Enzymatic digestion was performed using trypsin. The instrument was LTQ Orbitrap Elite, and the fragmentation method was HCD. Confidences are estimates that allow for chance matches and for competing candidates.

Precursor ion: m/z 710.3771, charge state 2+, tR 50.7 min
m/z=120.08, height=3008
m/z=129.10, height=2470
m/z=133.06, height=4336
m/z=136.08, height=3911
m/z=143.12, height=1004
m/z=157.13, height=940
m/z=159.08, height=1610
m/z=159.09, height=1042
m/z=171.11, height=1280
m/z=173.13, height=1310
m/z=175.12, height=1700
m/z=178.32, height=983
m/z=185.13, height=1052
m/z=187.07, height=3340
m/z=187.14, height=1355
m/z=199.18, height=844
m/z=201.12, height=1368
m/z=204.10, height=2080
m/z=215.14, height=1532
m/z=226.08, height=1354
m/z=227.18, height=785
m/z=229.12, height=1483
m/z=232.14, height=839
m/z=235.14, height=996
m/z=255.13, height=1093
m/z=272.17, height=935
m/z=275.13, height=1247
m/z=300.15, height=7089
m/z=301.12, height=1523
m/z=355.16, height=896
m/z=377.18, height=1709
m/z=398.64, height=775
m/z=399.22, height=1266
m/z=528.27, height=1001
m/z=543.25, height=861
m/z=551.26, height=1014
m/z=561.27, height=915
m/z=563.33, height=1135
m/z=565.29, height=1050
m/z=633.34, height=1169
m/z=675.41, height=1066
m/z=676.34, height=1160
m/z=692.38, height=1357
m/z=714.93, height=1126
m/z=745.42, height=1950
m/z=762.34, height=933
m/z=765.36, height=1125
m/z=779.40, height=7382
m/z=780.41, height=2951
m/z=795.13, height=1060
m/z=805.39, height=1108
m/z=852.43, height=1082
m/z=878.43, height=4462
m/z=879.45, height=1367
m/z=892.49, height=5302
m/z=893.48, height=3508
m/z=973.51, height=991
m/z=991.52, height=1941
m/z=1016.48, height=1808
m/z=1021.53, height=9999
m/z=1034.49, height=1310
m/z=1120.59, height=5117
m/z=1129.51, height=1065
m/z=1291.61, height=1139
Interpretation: DALVELSEFAVAR
Est. probability: 0.99
Calculated mass: 1418.7405 Da
Precursor mass error: -0.6 ppm
Share of listed intensity explained: 47%
Cleavages seen: 8 of 12
Order taken from the database: D1-A2, F9-A12
Peak identities:
* 120.08 = Imm-F
* 143.12 = int AV-CO
* 157.13 = int AL-CO
* 159.08 = a(2)
* 171.11 = int AV
* 173.13 = int LS-CO
* 175.12 = y(1)
* 185.13 = int AL
* 187.07 = b(2)
* 201.12 = int LS
* 229.12 = int VE
* 272.17 = a(3)
* 300.15 = b(3)
* 399.22 = b(4)
* 528.27 = b(5)
* 563.33 = y(5)
* 692.38 = y(6)
* 779.40 = y(7)
* 892.49 = y(8)
* 1021.53 = y(9)
* 1120.59 = y(10)